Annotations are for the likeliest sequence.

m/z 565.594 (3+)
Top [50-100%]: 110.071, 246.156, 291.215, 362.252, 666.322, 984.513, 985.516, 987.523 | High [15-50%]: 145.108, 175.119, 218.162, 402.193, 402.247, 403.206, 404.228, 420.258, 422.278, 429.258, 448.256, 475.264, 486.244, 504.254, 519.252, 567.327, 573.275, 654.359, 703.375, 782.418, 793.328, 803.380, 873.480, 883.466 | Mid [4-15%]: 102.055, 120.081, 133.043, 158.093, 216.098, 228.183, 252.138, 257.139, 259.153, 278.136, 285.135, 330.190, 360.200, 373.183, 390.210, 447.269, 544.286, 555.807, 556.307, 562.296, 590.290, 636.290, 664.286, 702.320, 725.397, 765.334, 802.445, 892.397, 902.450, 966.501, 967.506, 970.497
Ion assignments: 175.119 [y1 +R]; 390.210 [y3 +NT]; 519.252 [y4 +E]; 666.322 [y5 +F]; 803.380 [y6 +H]; 402.193 [y6(2+)]; 902.450 [y7 +V]; 403.206 [b3 +[iTRAQ4plex]-GSN]; 504.254 [b4 +T]; 664.286 [b5 +C[Carbamidomethyl]]; 793.328 [b6 +E]; 892.397 [b7 +V]; 158.093 [y1-NH3]; 373.183 [y3-NH3]; 486.244 [b4-H2O]; 636.290 [a5]; 765.334 [a6]; 102.055 [immonium E]; 110.071 [immonium H]; 120.081 [immonium F]; 133.043 [immonium C(cam)]; 145.108 [whole tag]
Ranking:
  [iTRAQ4plex]-GSNTC[Carbamidomethyl]EVHFENTR (99%)
Calculated mass: 1693.7600 Da; Backbone bonds with an ion: 9 of 12; Source protein: Complex I assembly factor ACAD9, mitochondrial (Acad9, Q8JZN5); Location: 271-283; Protein's organism: Mus musculus; Precursor neutral mass: 1693.760 Da; Stretches of unproven order: G1-N3, N11-T12

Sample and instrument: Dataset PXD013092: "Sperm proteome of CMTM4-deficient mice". This one is from Mus musculus. Experimental condition: material: sperm; itraq mix: Cmtm4 knockout and wild type. The protease here was trypsin. Data acquired on Q Exactive.